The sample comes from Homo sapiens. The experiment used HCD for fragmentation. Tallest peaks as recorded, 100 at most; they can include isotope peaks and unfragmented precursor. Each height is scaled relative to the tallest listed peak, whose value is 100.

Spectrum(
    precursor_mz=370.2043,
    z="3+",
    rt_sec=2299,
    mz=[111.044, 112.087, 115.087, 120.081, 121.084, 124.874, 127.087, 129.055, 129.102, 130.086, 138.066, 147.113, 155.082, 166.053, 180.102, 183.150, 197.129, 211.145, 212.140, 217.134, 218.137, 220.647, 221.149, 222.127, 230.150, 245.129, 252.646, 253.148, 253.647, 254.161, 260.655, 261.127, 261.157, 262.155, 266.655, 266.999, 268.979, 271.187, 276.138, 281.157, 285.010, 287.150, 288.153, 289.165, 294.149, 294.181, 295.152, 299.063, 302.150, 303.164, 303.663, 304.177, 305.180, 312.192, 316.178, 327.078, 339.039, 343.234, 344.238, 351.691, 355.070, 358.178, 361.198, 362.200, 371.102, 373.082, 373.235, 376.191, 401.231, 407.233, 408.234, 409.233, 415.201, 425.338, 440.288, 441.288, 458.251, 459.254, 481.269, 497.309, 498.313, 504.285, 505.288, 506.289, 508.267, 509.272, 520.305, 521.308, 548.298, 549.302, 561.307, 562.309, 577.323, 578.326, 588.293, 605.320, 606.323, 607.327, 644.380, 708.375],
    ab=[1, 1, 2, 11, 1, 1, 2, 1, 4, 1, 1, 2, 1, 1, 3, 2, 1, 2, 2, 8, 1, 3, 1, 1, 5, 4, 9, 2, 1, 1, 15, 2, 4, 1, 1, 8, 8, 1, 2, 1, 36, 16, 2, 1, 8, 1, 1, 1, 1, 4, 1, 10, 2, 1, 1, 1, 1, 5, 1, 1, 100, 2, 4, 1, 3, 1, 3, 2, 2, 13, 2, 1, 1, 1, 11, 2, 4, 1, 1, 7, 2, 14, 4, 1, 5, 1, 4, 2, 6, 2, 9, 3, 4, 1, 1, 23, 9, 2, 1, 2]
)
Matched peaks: 147.113: y1; 294.149: y2; 407.233: y3; 504.285: y4; 252.646: y4^2; 561.307: y5; 281.157: y5^2; 708.375: y6; 481.269: y8^2; 304.177: b2; 401.231: b3; 548.298: b4; 605.320: b5; 303.164: b5^2; 351.691: b6^2; 129.102: y1-H2O; 130.086: y1-NH3; 230.150: y2-CH4SO; 276.138: y2-H2O; 343.234: y3-CH4SO; 440.288: y4-CH4SO; 220.647: y4-CH4SO^2; 497.309: y5-CH4SO; 644.380: y6-CH4SO; 287.150: b2-NH3; 588.293: b5-NH3; 373.235: a3; 520.305: a4; 577.323: a5; 302.150: internal-PFG; 358.178: internal-PIM(ox); 415.201: internal-GPIM(ox); 458.251: internal-RPFG; 112.087: R-NH3 immonium; 120.081: F immonium; 121.084: F immonium isotope; 221.149: y4-CH4SO^2 isotope; 253.148: y4^2 isotope; 253.647: y4^2 2nd isotope; 288.153: b2-NH3 isotope; 295.152: y2 isotope; 303.663: b5^2 isotope; 305.180: b2 isotope; 344.238: y3-CH4SO isotope; 408.234: y3 isotope; 441.288: y4-CH4SO isotope; 459.254: internal-RPFG isotope; 498.313: y5-CH4SO isotope; 505.288: y4 isotope; 506.289: y4 2nd isotope; 521.308: a4 isotope; 549.302: b4 isotope; 562.309: y5 isotope; 578.326: a5 isotope; 606.323: b5 isotope; 607.327: b5 2nd isotope
Assignment: FRPFGPIM(ox)K, weak, 50% / FRPFGPLM(ox)K, weak, 50%
Mass alone cannot separate the I and L versions.